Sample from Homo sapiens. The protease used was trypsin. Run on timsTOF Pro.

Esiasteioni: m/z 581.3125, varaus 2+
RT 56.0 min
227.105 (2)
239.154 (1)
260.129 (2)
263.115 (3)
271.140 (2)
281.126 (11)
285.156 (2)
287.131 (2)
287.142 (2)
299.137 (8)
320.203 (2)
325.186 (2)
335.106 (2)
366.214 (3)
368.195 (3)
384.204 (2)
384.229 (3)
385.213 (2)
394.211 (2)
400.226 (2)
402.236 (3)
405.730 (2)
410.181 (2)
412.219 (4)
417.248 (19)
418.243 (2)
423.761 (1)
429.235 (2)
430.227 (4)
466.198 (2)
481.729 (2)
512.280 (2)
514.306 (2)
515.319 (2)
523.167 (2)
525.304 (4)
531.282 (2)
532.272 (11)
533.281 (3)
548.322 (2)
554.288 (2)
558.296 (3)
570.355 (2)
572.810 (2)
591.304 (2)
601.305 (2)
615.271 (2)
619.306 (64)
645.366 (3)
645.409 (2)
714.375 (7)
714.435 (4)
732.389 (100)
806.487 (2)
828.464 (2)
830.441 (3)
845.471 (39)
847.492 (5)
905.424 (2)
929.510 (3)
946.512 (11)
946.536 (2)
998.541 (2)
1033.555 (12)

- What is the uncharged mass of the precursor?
  The m/z less the proton mass (1.00728), all multiplied by 2, is 1160.610 Da.

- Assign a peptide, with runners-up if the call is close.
  GASTLLSDIER 99%

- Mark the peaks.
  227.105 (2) n/a
239.154 (1) n/a
260.129 (2) n/a
263.115 (3) n/a
271.140 (2) n/a
281.126 (11) n/a
285.156 (2) n/a
287.131 (2) y2-NH3
287.142 (2) n/a
299.137 (8) b4-H2O
320.203 (2) n/a
325.186 (2) n/a
335.106 (2) n/a
366.214 (3) n/a
368.195 (3) n/a
384.204 (2) n/a
384.229 (3) n/a
385.213 (2) n/a
394.211 (2) n/a
400.226 (2) y3-NH3
402.236 (3) a5
405.730 (2) n/a
410.181 (2) n/a
412.219 (4) b5-H2O
417.248 (19) y3
418.243 (2) n/a
423.761 (1) n/a
429.235 (2) int(LLSD)
430.227 (4) b5
466.198 (2) n/a
481.729 (2) n/a
512.280 (2) n/a
514.306 (2) n/a
515.319 (2) n/a
523.167 (2) n/a
525.304 (4) b6-H2O
531.282 (2) n/a
532.272 (11) y4
533.281 (3) n/a
548.322 (2) n/a
554.288 (2) n/a
558.296 (3) n/a
570.355 (2) n/a
572.810 (2) n/a
591.304 (2) n/a
601.305 (2) y5-H2O
615.271 (2) n/a
619.306 (64) y5
645.366 (3) n/a
645.409 (2) n/a
714.375 (7) y6-H2O
714.435 (4) n/a
732.389 (100) y6
806.487 (2) n/a
828.464 (2) n/a
830.441 (3) n/a
845.471 (39) y7
847.492 (5) n/a
905.424 (2) n/a
929.510 (3) y8-NH3
946.512 (11) y8
946.536 (2) n/a
998.541 (2) n/a
1033.555 (12) y9

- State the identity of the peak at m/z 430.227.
  The peak at m/z 430.227 comes from b5, that is, the first 5 residues (GASTL), charge 1+.